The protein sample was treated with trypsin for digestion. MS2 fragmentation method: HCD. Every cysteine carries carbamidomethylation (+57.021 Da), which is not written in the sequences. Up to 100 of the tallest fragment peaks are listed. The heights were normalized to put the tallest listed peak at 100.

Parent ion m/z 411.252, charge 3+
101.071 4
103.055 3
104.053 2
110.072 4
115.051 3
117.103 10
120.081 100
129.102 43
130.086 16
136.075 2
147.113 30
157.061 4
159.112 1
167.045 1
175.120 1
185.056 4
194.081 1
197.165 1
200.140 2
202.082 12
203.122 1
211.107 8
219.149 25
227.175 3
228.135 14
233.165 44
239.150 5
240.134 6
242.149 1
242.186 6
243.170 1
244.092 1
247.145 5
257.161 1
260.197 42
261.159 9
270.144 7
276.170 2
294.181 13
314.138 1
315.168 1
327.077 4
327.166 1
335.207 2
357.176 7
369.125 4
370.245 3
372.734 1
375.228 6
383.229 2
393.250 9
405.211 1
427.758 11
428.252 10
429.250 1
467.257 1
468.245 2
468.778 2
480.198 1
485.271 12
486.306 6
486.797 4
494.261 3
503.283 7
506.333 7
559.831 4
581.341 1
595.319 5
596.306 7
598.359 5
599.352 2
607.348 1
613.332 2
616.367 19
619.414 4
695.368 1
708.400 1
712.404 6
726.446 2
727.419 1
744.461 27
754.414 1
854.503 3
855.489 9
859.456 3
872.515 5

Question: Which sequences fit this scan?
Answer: LFVQKLQDLK 99%

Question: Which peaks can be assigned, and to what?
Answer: y_1 (147.113), y_2 (260.197), y_3 (375.228), y_4 (503.283), y_5 (616.367), y_6 (744.461), y_6^2+ (372.734), y_7 (872.515), y_9^2+ (559.831), b_2 (261.159), y_1-H2O (129.102), y_1-NH3 (130.086), y_2-H2O (242.186), y_2-NH3 (243.170), y_4-H2O (485.271), y_5-H2O (598.359), y_6-H2O (726.446), y_7-H2O (854.503), y_7-NH3 (855.489), y_7-H2O^2+ (427.758), y_7-NH3^2+ (428.252), b_5-NH3 (599.352), a_2 (233.165), VQ-CO internal (200.140), FV-CO internal (219.149), VQ internal (228.135), LQ internal (242.149), QD internal (244.092), FV internal (247.145), QK internal (257.161), LQD internal (357.176), QKL internal (370.245), imm. Q (101.071), imm. F (120.081)

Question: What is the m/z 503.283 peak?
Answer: m/z 503.283 is labelled y_4, which refers to the last 4 residues (QDLK), charge 1+.

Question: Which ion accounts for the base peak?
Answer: m/z 120.081 is due to imm. F, that is, the immonium ion of phenylalanine.

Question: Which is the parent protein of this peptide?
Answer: Guanylate-binding protein 1 (GBP1, P32455), residues 435 to 444.

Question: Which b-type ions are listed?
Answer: b2.